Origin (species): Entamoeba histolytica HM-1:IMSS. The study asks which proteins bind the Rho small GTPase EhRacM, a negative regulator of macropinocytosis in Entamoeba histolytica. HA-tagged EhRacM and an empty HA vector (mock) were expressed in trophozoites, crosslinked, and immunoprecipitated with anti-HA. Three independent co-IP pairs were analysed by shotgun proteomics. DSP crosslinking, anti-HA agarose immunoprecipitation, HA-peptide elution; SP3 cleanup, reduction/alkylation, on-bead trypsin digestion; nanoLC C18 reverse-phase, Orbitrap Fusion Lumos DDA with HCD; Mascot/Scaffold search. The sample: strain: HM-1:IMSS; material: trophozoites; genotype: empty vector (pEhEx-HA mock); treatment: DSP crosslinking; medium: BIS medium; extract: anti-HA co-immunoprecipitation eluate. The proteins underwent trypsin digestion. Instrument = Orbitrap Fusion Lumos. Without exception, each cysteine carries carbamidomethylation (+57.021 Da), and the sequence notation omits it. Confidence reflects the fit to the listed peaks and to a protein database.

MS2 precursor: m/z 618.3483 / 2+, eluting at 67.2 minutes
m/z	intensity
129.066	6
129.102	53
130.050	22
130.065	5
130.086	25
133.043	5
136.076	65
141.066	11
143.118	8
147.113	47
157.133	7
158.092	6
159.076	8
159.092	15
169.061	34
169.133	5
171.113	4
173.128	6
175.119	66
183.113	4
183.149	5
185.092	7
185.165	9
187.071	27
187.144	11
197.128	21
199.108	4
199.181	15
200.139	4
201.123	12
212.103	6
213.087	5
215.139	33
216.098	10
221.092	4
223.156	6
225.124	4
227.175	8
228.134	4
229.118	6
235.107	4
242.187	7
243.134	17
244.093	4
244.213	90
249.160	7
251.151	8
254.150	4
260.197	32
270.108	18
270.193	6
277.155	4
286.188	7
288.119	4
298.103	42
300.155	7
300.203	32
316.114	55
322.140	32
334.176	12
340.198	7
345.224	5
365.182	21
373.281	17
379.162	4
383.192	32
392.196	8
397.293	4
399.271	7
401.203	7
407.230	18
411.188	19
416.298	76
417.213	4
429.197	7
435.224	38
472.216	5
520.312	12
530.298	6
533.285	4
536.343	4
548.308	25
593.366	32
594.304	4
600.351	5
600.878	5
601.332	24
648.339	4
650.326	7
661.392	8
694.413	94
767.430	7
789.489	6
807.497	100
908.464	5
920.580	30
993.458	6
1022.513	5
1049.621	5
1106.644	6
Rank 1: EGEILTGYIIK [high, 99%]
Mods: none
Intensity explained: 49%
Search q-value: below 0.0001
Measured neutral mass: 1234.682 Da
Identified fragments:
129.102 → y1-H2O
130.086 → y1-NH3
136.076 → imm(Y)
147.113 → y1
159.076 → a2
169.061 → b2-H2O
187.071 → b2
242.187 → y2-H2O
260.197 → y2
288.119 → a3
298.103 → b3-H2O
300.155 → int(GEI)
316.114 → b3
322.140 → int(TGY)
334.176 → int(GYI)
373.281 → y3
401.203 → a4
411.188 → b4-H2O
429.197 → b4
435.224 → int(LTGY)
536.343 → y4
593.366 → y5
694.413 → y6
789.489 → y7-H2O
807.497 → y7
920.580 → y8
1049.621 → y9
1106.644 → y10